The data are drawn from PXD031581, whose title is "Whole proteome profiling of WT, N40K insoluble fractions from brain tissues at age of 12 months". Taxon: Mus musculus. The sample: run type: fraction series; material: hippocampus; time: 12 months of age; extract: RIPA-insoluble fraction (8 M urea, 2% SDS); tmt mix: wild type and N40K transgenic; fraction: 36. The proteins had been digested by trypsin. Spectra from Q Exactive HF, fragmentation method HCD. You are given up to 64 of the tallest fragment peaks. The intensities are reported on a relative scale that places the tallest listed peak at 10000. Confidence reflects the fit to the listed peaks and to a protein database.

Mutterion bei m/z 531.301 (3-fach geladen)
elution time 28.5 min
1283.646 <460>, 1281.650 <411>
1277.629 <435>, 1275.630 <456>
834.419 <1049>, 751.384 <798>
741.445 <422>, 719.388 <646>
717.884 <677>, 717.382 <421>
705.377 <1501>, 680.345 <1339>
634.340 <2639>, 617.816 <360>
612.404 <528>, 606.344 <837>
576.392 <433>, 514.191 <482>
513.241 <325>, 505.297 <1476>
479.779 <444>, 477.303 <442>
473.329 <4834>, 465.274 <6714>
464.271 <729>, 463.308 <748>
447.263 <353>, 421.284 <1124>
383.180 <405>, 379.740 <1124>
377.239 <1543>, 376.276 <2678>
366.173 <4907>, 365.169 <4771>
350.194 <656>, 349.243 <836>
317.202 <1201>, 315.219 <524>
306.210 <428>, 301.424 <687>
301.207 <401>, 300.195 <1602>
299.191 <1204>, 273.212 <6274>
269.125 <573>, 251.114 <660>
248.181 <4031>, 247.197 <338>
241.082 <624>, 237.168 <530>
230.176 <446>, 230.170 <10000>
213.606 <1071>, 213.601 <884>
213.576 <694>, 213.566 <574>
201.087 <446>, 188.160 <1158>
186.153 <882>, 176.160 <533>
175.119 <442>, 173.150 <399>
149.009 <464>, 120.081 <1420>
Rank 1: [+229.1629]-FQEAEERPK[+229.1629], 99%
Chemical formula: C65[13C]8H116N16[15N]2O21 | Theoretical neutral mass: 1590.8772 Da | Intensity explained: 38% | Bond coverage: 8 of 8 | Organism: Mus musculus | Observed mass: 1590.881 Da | Order not shown by the fragments: none
Ion assignments: {"immonium F": 120.081, "cleaved tag": 230.170, "y2²⁺": 237.168, "y3²⁺": 315.219, "a1": 349.243, "y1": 376.276, "b1": 377.239, "y4²⁺": 379.740, "y2": 473.329, "a2": 477.303, "y6²⁺": 479.779, "b2": 505.297, "a3": 606.344, "y3-NH3": 612.404, "b3": 634.340, "b4": 705.377, "y4-NH3": 741.445, "b5": 834.419}